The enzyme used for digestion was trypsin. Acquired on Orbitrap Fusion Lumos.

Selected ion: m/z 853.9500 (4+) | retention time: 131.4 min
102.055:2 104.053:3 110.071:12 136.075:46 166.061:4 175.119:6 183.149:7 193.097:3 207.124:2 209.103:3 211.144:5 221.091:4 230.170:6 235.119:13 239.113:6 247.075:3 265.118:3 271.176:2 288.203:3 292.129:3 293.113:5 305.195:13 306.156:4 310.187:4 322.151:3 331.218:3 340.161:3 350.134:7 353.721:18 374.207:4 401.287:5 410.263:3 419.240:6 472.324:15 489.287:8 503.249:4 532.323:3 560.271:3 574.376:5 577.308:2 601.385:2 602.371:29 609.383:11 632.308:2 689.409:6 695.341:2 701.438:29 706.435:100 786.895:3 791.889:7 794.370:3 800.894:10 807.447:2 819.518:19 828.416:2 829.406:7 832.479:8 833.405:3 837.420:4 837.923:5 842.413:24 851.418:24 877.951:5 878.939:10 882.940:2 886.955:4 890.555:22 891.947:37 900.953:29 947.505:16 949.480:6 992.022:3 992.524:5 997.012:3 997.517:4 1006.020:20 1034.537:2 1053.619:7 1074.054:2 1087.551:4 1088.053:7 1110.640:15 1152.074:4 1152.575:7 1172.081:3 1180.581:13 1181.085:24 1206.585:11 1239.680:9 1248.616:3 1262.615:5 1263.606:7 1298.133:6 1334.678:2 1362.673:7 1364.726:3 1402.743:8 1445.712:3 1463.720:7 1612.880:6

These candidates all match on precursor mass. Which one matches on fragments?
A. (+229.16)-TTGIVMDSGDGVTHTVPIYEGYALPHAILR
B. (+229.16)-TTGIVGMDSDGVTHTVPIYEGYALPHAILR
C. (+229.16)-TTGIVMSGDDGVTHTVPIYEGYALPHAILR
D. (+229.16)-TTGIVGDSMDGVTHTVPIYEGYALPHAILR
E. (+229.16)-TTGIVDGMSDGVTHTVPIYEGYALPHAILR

Answer: A

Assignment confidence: near certain
What each peak is: 706.435 [y6+], 136.075 [imm Y], 891.947 [b16-H2O++], 900.953 [b16++], 602.371 [b4+], 701.438 [b5+], 842.413 [b15-H2O++], 851.418 [b15++], 1181.085 [b21++ isotope], 890.555 [y8+], 1006.020 [b18++], 819.518 [y7+], 353.721 [y6++], 947.505 [b7+], 472.324 [y4+], 1110.640 [y10+], 235.119 [internal PH], 1180.581 [b21++], 305.195 [y5++], 110.071 [imm H], 1206.585 [b10+], 609.383 [y5+], 800.894 [b14++], 1239.680 [y11+], 489.287 [b3+], 832.479 [b6+], 1402.743 [y12+], 1053.619 [y9+], 1362.673 [b12+], 1263.606 [b11+], 1152.575 [b20++ isotope], 183.149 [internal PI-CO], 1463.720 [b13+], 350.134 [internal YEG], 791.889 [b14-H2O++], 1088.053 [b19++ isotope], 419.240 [internal ALPH], 230.170 [intact tag], 239.113 [internal TH], 175.119 [y1+], 949.480 [b17++], 689.409 [y6-NH3+], 1612.880 [y14+], 574.376 [a4+], 293.113 [internal YE], 211.144 [internal PI], 401.287 [y3+], 1152.074 [b20++], 503.249 [internal PIYE], 997.517 [b18-H2O++ isotope], 221.091 [internal GY], 374.207 [internal PIY], 1087.551 [b19++], 306.156 [internal PHA], 322.151 [internal THT-H2O], 288.203 [y2+], 532.323 [internal PHAIL], 292.129 [internal GYA], 331.218 [b1+], 1445.712 [b13-H2O+], 340.161 [internal THT], 265.118 [internal YE-CO], 997.012 [b18-H2O++], 193.097 [internal GY-CO], 410.263 [y7++], 247.075 [internal MD], 560.271 [internal PIYEG], 104.053 [imm M], 209.103 [internal HA], 207.124 [internal PH-CO], 102.055 [imm E], 1034.537 [b8+], 1334.678 [a12+], 271.176 [y2-NH3+]